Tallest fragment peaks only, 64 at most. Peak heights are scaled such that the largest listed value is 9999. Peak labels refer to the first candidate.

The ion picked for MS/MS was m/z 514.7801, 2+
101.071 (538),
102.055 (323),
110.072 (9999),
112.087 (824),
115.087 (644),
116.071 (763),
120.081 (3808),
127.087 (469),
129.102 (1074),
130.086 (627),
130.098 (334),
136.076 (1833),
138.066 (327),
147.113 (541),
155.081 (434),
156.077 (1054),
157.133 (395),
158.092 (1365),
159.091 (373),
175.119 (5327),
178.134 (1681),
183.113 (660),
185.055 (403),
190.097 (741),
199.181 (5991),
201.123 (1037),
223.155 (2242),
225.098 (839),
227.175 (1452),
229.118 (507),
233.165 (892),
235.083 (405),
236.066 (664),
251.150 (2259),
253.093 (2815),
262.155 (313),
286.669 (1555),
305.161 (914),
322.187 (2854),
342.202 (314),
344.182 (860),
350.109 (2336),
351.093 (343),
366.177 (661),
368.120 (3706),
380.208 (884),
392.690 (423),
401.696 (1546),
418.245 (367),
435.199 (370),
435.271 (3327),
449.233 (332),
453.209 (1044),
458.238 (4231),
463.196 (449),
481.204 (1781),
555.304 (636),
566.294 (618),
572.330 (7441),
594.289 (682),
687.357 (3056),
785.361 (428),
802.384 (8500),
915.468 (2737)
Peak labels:
y1 175.119
y2 322.187
y3 435.271
y4 572.330
y4++ 286.669
y5 687.357
y5++ 344.182
y6 802.384
y6++ 401.696
y7 915.468
y7++ 458.238
b2 227.175
b3 342.202
b5 594.289
y1-NH3 158.092
y2-NH3 305.161
y3-NH3 418.245
y4-NH3 555.304
y6-NH3 785.361
y6-H2O++ 392.690
y7-H2O++ 449.233
a2 199.181
a5 566.294
int(LD-CO) 201.123
int(HL-CO) 223.155
int(DH-CO) 225.098
int(LD) 229.118
int(HL) 251.150
int(DH) 253.093
int(DHL) 366.177
int(DDH) 368.120
int(LDDH) 481.204
immonium H 110.072
immonium R-NH3 112.087
immonium F 120.081
Candidate peptides:
- ILDDHLFR (99%)
Mass error: +0.6 ppm
Matched intensity: 80%
Cleavages seen: 7 of 7
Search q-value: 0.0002
Stretches of unproven order: none

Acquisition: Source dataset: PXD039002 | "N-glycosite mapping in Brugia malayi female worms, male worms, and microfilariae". The sample under study is from Brugia malayi. The study maps N-linked glycosylation sites across the proteome of the filarial parasite Brugia malayi at three host stages: adult female worms, adult male worms and microfilariae. Tryptic peptides were deglycosylated with PNGase F in 18O water, either without enrichment (total) or after Fbs1-GYR enrichment of N-glycopeptides. Each stage sample was a pooled lysate analysed in technical triplicate. Recorded for this sample: material: microfilariae; time: microfilariae; treatment: PNGase F deglycosylation in 18O water; extract: total tryptic peptides (no enrichment). Digestion enzyme: trypsin. Note that the data were acquired on Q Exactive with HCD fragmentation.